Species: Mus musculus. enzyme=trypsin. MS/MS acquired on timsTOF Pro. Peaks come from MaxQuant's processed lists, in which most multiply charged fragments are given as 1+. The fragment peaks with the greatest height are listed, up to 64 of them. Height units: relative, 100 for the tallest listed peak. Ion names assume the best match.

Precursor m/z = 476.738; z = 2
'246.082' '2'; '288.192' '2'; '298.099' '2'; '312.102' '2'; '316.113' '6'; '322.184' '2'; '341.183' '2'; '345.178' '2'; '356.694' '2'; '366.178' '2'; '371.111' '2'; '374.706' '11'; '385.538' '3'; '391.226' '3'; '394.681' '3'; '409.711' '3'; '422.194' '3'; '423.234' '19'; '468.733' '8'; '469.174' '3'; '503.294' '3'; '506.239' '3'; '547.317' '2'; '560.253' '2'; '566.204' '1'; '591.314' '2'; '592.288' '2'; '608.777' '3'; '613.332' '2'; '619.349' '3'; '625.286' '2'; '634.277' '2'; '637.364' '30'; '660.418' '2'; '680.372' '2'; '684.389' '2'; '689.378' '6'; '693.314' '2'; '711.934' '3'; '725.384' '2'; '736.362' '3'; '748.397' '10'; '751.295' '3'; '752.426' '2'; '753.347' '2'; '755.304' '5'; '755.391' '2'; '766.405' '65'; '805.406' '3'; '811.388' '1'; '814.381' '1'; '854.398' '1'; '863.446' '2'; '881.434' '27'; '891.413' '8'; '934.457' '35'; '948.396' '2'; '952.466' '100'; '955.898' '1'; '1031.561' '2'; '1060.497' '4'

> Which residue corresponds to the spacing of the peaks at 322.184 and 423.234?
The two peaks differ by 101.050; this matches threonine (T), residue mass 101.048.

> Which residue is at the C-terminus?
Arginine, symbol R.

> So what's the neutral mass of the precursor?
The neutral mass is 951.461 Da, from (m/z − 1.00728) × 2.

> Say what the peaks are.
mz,ion
952.466,p+
766.405,y5+
637.364,y4+
881.434,y6+
423.234,y3+
374.706,y5-H2O++
748.397,y5-H2O+
316.113,b3+
619.349,y4-H2O+
560.253,int DEK(hib)T
298.099,b3-H2O+
322.184,y2+

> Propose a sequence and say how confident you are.
ADEK(hib)TFR
Certainty: 0.90
Lower-ranked matches: none

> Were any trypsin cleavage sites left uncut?
Zero missed sites.

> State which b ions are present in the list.
b3.

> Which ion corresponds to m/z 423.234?
m/z 423.234 = y3+; the last 3 residues (TFR), charge 1+.